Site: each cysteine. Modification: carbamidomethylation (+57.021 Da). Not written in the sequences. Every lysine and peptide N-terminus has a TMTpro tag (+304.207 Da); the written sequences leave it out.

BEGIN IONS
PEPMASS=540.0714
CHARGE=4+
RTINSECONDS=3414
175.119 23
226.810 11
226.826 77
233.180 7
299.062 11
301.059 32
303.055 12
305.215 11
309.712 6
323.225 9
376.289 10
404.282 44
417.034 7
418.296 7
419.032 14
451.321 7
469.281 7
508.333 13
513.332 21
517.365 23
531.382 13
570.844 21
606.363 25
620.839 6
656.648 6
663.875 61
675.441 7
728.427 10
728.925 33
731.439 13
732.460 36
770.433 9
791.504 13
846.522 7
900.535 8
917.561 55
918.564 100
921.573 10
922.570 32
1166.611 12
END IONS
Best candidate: VLTGGVDAN[Deamidated]ALHRPK
Certainty: 0.99
Alternative assignments: none in contention
Mods: deamidation on N9
Cleavages seen: 10 of 14
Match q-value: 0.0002
Precursor neutral mass: 2156.256 Da
Stretches of unproven order: A10-P14
Peak identities: 305.215 cleaved tag, 376.289 a1, 404.282 b1, 451.321 y1, 513.332 y6(2+), 517.365 b2, 570.844 y7(2+), 606.363 y8(2+), 663.875 y9(2+), 675.441 b4, 732.460 b5, 770.433 y12(2+)

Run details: Cleavage enzyme: trypsin. Analysis was carried out on Orbitrap Fusion Lumos.